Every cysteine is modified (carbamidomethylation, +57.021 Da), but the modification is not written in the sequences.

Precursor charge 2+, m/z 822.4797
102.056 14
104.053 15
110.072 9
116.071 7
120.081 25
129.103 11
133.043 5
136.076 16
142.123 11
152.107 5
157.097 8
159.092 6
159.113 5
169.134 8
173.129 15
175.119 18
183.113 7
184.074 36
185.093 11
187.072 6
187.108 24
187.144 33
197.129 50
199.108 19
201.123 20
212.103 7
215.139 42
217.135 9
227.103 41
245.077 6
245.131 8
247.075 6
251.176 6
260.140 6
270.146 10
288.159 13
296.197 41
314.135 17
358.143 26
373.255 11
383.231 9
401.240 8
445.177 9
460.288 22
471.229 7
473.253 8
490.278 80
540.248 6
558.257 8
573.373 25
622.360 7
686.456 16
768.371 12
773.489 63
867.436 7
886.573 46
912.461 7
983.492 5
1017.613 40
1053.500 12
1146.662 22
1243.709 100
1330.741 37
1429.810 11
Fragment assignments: no ion series assigned
Suggested sequence: unidentified

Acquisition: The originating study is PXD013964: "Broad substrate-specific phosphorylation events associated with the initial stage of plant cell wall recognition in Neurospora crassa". Organism: Neurospora crassa. Recorded for this sample: strain: FGSC 2489; genotype: wild type; medium: Vogel's salts, pre-grown on 2% sucrose; treatment: D-galacturonic acid + L-rhamnose; dose: 1 mM each; time: 2 minute. Enzyme used for proteolysis: trypsin. The instrument used was Q Exactive.